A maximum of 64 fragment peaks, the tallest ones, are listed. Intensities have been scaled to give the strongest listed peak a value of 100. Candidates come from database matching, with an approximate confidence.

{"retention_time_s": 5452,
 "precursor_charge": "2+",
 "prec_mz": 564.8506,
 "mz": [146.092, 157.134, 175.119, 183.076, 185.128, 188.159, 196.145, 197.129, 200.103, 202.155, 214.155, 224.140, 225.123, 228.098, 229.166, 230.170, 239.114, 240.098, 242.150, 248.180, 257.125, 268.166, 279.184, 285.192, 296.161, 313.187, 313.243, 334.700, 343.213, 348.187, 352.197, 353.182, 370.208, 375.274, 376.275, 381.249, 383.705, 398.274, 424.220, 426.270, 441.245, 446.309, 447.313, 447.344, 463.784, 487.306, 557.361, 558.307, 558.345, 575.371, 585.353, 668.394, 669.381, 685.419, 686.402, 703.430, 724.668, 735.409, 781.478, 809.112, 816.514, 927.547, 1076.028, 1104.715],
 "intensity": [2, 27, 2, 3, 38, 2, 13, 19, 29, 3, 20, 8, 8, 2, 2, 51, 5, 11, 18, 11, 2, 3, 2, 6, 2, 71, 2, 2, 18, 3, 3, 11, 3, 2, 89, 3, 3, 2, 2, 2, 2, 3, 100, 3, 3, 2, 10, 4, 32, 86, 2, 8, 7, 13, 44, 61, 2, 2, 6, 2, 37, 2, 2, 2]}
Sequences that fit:
- LAQIQQAK[TMT6plex]	0.99
Elemental formula: C47[13C]4H90N13[15N]O14
Calculated mass: 1127.6865 Da
Backbone bonds with an ion: 6 of 7
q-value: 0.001
Measured neutral mass: 1127.687 Da
Peak labels: 157.134 -> a2+ | 185.128 -> b2+ | 200.103 -> internal AQ | 214.155 -> internal QI-CO | 230.170 -> intact tag | 242.150 -> internal QI | 257.125 -> internal QQ | 285.192 -> a3+ | 296.161 -> b3-NH3+ | 313.187 -> b3+ | 370.208 -> internal QIQ | 376.275 -> y1+ | 398.274 -> a4+ | 426.270 -> b4+ | 441.245 -> internal AQIQ | 447.313 -> y2+ | 557.361 -> y3-H2O+ | 558.345 -> y3-NH3+ | 575.371 -> y3+ | 685.419 -> y4-H2O+ | 686.402 -> y4-NH3+ | 703.430 -> y4+ | 735.409 -> b7-H2O+ | 816.514 -> y5+ | 927.547 -> y6-NH3+

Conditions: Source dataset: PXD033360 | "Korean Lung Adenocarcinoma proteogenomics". Sample origin: Homo sapiens. Experimental condition: material: lung tissue; clinical group: never-smoker lung adenocarcinoma without EGFR or ALK alteration; extract: tryptic peptides, high-pH reversed-phase fraction, global proteome; fraction: 12. Cleaved with trypsin. MS2 spectra: HCD, acquired on Q Exactive.